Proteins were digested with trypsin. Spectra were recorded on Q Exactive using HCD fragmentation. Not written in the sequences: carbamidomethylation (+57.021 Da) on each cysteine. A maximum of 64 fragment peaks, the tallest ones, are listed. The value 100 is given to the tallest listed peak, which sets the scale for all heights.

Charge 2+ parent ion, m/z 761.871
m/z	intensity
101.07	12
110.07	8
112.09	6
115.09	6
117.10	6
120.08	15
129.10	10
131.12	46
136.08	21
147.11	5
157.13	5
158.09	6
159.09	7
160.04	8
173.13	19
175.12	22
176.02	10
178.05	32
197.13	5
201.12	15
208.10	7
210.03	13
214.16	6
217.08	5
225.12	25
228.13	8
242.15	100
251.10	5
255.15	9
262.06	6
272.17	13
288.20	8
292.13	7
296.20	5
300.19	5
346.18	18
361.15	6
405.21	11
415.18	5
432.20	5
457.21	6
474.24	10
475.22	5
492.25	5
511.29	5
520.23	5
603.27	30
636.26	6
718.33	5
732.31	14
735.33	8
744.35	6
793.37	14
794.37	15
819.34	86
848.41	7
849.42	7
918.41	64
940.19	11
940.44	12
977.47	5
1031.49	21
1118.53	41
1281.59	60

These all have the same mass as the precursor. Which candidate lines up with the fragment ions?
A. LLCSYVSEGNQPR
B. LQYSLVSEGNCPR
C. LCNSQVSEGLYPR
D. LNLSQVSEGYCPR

Final answer: B, LQYSLVSEGNCPR. Looking at matched b and y ions, we get 3 for A, 13 for B, 4 for C and 4 for D.

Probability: 99%
Assigned peaks: {"b2": 242.15, "y7": 819.34, "y8": 918.41, "y11": 1281.59, "y10": 1118.53, "y5": 603.27, "b2-NH3": 225.12, "y1": 175.12, "imm(Y)": 136.08, "y9": 1031.49, "int(SL-CO)": 173.13, "int(SL)": 201.12, "y6": 732.31, "y2": 272.17, "imm(Q)": 101.07, "b3": 405.21, "b4-H2O": 474.24, "y2-NH3": 255.15, "int(QY)": 292.13, "a2": 214.16, "imm(R-NH3)": 112.09, "y1-NH3": 158.09, "b4": 492.25, "int(SE)": 217.08, "y3": 432.20, "b4-NH3": 475.22, "y3-NH3": 415.18, "int(SLV)": 300.19, "int(YS)": 251.10}